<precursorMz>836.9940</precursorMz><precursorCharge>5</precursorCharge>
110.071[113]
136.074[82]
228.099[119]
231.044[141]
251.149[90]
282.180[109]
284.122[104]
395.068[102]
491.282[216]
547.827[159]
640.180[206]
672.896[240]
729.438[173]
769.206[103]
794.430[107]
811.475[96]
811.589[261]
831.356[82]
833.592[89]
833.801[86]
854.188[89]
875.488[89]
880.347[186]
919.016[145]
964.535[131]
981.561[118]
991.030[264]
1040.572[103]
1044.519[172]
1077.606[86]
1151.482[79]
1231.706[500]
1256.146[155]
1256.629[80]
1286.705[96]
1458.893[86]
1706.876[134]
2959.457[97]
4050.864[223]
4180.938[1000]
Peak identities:
| m/z | ion |
|---|---|
| 110.07 | immonium H |
| 136.07 | immonium Y |
| 228.10 | b3-H2O |
| 251.15 | internal IH |
| 282.18 | internal PAL |
| 284.12 | internal DPA |
| 491.28 | y9^2 |
| 547.83 | y10^2 |
| 672.90 | y12^2 |
| 729.44 | y13^2 |
| 769.21 | b5 |
| 794.43 | y7-NH3 |
| 833.59 | p-NH3^5 |
| 875.49 | y15^2 |
| 919.02 | y16^2 |
| 964.54 | y9-NH3 |
| 981.56 | y9 |
| 991.03 | y18^2 |
| 1040.57 | y19^2 |
| 1044.52 | y30^3 |
| 1077.61 | y10-NH3 |
| 1231.71 | y11 |
| 1256.15 | y24^2 |
| 1706.88 | y33^2 |
| 2959.46 | y28 |
| 4180.94 | p |
Proposed peptide: SSAC(gsh)DPALTAPVDHGGSDDVGSSEYLIHLGIGTPRPQR
Confidence in the match: 40%
Neutral mass: 4179.934 Da

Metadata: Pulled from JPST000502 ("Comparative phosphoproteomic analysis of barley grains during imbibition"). Sample details: organism: Hordeum vulgare; strain: Golden Promise; material: embryo; extract: phosphopeptide enrichment (HAMMOC, titania). Peptides were generated by digestion with trypsin. Tandem mass spectra were obtained on TripleTOF 5600.